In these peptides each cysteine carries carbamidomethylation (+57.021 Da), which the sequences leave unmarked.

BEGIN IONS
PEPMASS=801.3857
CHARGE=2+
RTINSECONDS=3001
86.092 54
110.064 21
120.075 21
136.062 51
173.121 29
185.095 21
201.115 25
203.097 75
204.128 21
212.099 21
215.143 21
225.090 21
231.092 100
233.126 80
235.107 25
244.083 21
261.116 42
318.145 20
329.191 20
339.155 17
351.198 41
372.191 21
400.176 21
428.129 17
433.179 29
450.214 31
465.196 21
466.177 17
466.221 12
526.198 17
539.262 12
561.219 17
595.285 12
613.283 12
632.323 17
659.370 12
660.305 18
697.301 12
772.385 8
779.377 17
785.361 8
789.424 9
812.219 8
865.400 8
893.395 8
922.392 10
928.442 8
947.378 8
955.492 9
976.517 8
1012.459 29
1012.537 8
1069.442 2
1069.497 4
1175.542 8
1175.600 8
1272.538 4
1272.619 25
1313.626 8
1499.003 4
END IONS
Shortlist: {"TEVPYGDQVFDFGK": "near certain"}
Modifications: none
Chemical formula: C74H104N16O24
Calculated mass: 1600.7409 Da
Intensity explained: 31%
Backbone bonds with an ion: 8 of 13
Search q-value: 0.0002
Stretches of unproven order: T1-E2, G6-V9, G13-K14
Matched peaks: b2 at 231.092 | a2 at 203.097 | y3 at 351.198 | y9 at 1012.459 | y11 at 1272.619 | y2 at 204.128 | GDQV internal at 400.176 | PYG internal at 318.145 | PYGDQ internal at 561.219 | y4 at 466.221 | y5-H2O at 595.285 | y5 at 613.283 | y10 at 1175.542

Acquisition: Proteins were cut into peptides with trypsin.